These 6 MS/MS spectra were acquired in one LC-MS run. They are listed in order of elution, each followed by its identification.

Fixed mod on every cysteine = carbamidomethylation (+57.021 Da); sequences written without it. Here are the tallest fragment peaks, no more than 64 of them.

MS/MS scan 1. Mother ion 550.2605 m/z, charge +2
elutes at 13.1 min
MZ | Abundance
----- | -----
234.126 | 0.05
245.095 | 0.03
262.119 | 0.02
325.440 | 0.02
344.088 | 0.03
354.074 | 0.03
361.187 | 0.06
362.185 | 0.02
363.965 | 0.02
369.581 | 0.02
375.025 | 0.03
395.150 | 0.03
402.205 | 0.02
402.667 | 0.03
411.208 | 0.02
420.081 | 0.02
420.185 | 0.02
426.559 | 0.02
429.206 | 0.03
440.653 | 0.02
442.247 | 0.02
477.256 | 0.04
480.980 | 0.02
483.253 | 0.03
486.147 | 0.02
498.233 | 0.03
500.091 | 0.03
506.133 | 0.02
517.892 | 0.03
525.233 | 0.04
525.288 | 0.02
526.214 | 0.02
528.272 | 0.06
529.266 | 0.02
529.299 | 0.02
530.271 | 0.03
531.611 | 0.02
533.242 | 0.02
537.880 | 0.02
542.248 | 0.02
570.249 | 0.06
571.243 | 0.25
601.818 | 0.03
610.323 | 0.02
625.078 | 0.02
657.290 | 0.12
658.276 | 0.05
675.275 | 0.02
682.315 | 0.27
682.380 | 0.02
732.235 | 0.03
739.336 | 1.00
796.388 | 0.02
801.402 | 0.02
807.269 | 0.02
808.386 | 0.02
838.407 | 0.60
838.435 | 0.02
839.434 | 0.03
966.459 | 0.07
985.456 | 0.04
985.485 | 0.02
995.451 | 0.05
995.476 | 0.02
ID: NFVGGSAEYR - fairly confident
Modifications: none
Chemical formula: C48H70N14O16
Cleavages seen: 4 of 9
Source protein: pectin lyase (DAPK24_024760, A0AAV5R335)
Residues: 382-391
Matched peaks: 739.34 is y7 | 838.41 is y8 | 682.32 is y6 | 361.19 is b3 | 234.13 is a2 | 245.10 is b2-NH3 | 985.49 is y9 | 262.12 is b2

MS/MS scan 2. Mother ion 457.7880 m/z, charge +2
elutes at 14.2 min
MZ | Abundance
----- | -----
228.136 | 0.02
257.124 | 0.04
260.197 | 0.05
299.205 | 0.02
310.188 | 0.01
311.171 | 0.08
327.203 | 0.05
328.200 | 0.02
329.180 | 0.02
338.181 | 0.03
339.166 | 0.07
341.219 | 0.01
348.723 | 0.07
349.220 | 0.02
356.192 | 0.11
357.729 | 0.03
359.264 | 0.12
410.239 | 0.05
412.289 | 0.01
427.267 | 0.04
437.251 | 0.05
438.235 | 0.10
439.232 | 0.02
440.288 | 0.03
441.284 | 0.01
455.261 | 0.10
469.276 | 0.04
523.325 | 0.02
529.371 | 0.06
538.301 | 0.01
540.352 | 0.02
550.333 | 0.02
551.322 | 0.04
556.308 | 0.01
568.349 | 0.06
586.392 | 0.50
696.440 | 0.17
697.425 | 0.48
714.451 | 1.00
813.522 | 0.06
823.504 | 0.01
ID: TVQGAVVLK - confident
Modifications: none
Chemical formula: C41H75N11O12
Cleavages seen: 6 of 8
Source protein: Pst1 protein (DAPK24_026430, A0AAV5R3F3)
Residues: 308-316
Matched peaks: 714.45 is y7 | 586.39 is y6 | 697.43 is y7-NH3 | 359.26 is y3 | 356.19 is internal VQGA | 311.17 is b3-H2O | 529.37 is y5 | 813.52 is y8 | 327.20 is internal GAVV | 260.20 is y2 | 257.12 is internal QGA | 357.73 is y7 2+ | 349.22 is y7-NH3 2+ | 439.23 is b5-H2O | 228.14 is internal VQ | 329.18 is b3 | 538.30 is b6-H2O | 556.31 is b6

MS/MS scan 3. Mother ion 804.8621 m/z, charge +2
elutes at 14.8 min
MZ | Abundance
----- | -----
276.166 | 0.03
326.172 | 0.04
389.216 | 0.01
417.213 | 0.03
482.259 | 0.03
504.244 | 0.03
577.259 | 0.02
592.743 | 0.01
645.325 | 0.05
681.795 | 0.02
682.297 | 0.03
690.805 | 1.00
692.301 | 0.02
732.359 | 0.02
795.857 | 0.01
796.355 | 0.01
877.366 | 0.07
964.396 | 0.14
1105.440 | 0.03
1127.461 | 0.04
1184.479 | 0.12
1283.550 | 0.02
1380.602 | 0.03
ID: DIPVGYSANDDADTR - confident
Modifications: none
Chemical formula: C66H101N19O28
Cleavages seen: 8 of 14
Matched peaks: 690.81 is y13 2+ | 964.40 is y9 | 1184.48 is y11 | 877.37 is y8 | 645.33 is b6 | 1127.46 is y10 | 326.17 is b3 | 276.17 is y2 | 482.26 is b5 | 682.30 is y13-NH3 2+ | 1380.60 is y13 | 417.21 is internal PVGY | 504.24 is internal PVGYS | 681.80 is y13-H2O 2+ | 1283.55 is y12 | 732.36 is b7 | 577.26 is y5 | 796.36 is parent-NH3 2+ | 592.74 is y11 2+ | 795.86 is parent-H2O 2+

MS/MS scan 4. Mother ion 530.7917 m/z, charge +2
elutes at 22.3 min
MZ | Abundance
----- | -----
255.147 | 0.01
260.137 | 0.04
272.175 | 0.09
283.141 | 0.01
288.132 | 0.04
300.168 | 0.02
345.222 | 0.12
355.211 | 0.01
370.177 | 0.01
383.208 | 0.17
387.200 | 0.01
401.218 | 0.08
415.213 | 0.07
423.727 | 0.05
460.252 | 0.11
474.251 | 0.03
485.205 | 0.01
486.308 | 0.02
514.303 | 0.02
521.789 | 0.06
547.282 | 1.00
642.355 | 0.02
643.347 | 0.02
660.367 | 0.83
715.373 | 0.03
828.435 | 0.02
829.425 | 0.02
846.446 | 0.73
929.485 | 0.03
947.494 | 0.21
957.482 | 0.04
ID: LTWISDLGR - confident
Modifications: none
Chemical formula: C48H77N13O14
Cleavages seen: 6 of 8
Source protein: Crh-like protein (DAPK24_027260, A0AAV5R6C8)
Residues: 334-342
Matched peaks: 547.28 is y5 | 660.37 is y6 | 846.45 is y7 | 947.49 is y8 | 383.21 is b3-H2O | 345.22 is y3 | 460.25 is y4 | 272.18 is internal WI-CO | 401.22 is b3 | 415.21 is y7-NH3 2+ | 521.79 is parent-H2O 2+ | 423.73 is y7 2+ | 260.14 is internal TW-CO | 288.13 is internal TW | 929.49 is y8-H2O | 474.25 is y8 2+ | 486.31 is a4 | 642.36 is y6-H2O | 300.17 is internal WI | 828.44 is y7-H2O | 514.30 is b4 | 829.43 is y7-NH3 | 387.20 is internal WIS

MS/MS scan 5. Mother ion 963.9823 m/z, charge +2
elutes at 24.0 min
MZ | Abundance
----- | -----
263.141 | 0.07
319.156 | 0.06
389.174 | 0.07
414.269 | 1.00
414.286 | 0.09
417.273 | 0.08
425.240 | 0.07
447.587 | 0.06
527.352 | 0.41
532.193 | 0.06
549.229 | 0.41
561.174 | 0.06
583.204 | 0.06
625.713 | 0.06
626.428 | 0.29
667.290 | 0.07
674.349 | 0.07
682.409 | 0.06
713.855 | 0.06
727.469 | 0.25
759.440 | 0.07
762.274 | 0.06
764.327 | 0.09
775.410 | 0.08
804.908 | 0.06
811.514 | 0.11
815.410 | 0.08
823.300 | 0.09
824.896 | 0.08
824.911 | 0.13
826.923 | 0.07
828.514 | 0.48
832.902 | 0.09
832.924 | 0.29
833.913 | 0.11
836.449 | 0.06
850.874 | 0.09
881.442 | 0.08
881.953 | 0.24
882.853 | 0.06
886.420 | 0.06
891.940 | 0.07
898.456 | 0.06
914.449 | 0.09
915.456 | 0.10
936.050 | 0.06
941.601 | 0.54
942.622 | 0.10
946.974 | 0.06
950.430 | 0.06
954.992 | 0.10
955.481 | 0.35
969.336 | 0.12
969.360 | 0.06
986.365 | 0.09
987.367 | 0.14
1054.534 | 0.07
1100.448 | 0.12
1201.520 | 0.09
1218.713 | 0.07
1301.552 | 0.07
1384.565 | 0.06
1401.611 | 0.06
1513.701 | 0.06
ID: VYGNDCNYLTTVLPVAK - confident
Modifications: only the fixed ones
Chemical formula: C86H135N21O27S
Cleavages seen: 11 of 16
Source protein: Glucan endo-1,3-beta-D-glucosidase (DAPK24_024300, A0AAV5R3K2)
Residues: 467-483
Matched peaks: 414.27 is y4 | 941.60 is y9 | 828.51 is y8 | 527.35 is y5 | 549.23 is b5 | 955.48 is parent-NH3 2+ | 626.43 is y6 | 832.92 is y15 2+ | 727.47 is y7 | 969.34 is b8-NH3 | 954.99 is parent-H2O 2+ | 986.37 is b8 | 823.30 is b7 | 914.45 is y16 2+ | 1218.71 is y11 | 263.14 is b2 | 1301.55 is b11 | 1513.70 is b13

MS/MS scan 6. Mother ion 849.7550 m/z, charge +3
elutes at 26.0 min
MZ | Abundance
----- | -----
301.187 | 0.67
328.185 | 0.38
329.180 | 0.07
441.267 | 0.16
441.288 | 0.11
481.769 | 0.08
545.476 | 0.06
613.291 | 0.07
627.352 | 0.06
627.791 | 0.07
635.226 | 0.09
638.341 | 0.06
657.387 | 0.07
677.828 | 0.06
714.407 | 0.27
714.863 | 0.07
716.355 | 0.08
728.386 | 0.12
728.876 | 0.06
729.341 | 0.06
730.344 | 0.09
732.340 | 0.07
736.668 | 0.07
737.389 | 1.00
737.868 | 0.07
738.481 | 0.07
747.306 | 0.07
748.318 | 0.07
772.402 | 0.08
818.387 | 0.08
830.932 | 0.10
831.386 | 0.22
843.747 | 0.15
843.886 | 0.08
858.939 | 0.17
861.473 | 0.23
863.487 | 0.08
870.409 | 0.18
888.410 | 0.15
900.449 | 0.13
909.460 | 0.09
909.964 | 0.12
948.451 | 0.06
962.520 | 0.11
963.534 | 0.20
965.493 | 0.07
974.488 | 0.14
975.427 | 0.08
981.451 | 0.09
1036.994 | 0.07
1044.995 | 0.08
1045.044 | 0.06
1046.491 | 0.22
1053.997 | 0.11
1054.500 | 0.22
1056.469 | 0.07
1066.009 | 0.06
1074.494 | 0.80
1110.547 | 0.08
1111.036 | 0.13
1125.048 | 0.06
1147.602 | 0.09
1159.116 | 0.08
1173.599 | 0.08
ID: DVLICETGWPTQGQTFGSLGVPGK - confident
Modifications: only the fixed ones
Chemical formula: C113H175N29O36S
Cleavages seen: 13 of 23
Source protein: Family 17 glucosidase (DAPK24_011170, A0AAV5R0K2)
Residues: 344-367
Matched peaks: 737.39 is y15 2+ | 1074.49 is b9 | 301.19 is y3 | 328.19 is b3 | 714.41 is y8 | 861.47 is y9 | 831.39 is b7 | 1054.50 is y20 2+ isotope | 1046.49 is a9 | 870.41 is b8-H2O | 858.94 is y17 2+ | 441.27 is b4 | 843.75 is parent-H2O 3+ | 888.41 is b8 | 900.45 is y18-H2O 2+ | 909.96 is y18 2+ isotope | 728.39 is y15-H2O 2+ | 1054.00 is y20 2+ | 962.52 is y10 | 909.46 is y18 2+ | 1147.60 is y12 | 730.34 is b6 | 1045.00 is y20-H2O 2+ | 1110.55 is y21 2+ | 481.77 is y10 2+ | 657.39 is y7 | 613.29 is internal PTQGQT | 1056.47 is b9-H2O | 638.34 is y13 2+ | 728.88 is y15-NH3 2+

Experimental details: Organisms in this study: Pichia kudriavzevii and Pichia kluyveri. The study examines the physiological strategies by which native Pichia yeasts antagonise the grey mould fungus Botrytis cinerea. Proteomes of Pichia kluyveri and Pichia kudriavzevii grown in mono-culture were profiled by label-free proteomics; only one run per species is deposited here. Sample conditions: material: cells from culture; treatment: mono-culture. The digestion used trypsin. MS instrument: timsTOF Pro.